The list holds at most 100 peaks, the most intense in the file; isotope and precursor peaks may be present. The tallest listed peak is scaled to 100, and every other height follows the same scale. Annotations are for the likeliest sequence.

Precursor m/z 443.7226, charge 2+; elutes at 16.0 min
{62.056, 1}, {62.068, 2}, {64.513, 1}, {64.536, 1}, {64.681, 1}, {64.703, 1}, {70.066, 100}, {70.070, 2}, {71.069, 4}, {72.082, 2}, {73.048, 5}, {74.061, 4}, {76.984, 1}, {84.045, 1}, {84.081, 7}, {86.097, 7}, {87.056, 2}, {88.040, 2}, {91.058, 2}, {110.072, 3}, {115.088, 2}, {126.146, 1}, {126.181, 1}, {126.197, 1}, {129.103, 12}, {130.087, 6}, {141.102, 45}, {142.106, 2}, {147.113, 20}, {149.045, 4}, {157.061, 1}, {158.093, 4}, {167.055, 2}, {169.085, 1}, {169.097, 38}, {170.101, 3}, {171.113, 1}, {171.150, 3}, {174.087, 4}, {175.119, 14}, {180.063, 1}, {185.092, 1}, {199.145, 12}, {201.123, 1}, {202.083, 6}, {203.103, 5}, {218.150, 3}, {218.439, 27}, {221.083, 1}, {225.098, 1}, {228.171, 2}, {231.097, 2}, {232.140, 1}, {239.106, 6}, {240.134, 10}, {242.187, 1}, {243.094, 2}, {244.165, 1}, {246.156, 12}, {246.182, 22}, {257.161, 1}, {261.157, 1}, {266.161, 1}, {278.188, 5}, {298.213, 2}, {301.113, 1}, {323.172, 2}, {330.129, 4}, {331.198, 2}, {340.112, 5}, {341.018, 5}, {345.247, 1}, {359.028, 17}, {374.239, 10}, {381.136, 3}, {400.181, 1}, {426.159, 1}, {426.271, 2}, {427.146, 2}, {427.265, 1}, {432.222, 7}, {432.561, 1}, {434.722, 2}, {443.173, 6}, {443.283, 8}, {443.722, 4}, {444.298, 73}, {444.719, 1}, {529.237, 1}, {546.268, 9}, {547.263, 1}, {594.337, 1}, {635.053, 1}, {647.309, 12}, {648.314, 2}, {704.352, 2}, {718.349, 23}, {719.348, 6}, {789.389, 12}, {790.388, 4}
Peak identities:
- 175.119: y1
- 246.156: y2
- 432.222: y4
- 546.268: y5
- 647.309: y6
- 718.349: y7
- 789.389: y8
- 169.097: b2
- 240.134: b3
- 158.093: y1-NH3
- 529.237: y5-NH3
- 323.172: b4-H2O
- 141.102: a2
- 434.722: parent-H2O++
- 443.722: parent++
- 301.113: int. NGE
- 70.066: imm P
- 74.061: imm T
- 84.045: imm E-H2O
- 87.056: imm N
- 71.069: imm P isotope
- 142.106: a2 isotope
- 170.101: b2 isotope
- 648.314: y6 isotope
- 719.348: y7 isotope
- 790.388: y8 isotope
Best hit: PAATNGEAR
Reliability: 99%
Lower-ranked matches: -
Modifications: none; Formula: C35H59N13O14; Share of listed intensity explained: 48%; Backbone bonds with an ion: 7 of 8; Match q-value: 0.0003; Protein: GEO05313p1 (Dmel\CG1943, Q9VI56); Residues: 96-104; Protein's organism: Drosophila melanogaster; Precursor neutral mass: 885.431 Da; Residues the ladder does not order: G6-E7

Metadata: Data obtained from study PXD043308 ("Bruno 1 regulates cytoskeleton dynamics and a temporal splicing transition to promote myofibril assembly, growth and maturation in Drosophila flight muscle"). The material is from Drosophila melanogaster. Sample conditions: material: flight muscle. Digestion of the proteins employed trypsin. The peptide ions were fragmented by HCD; the mass spectrometer was Q Exactive HF.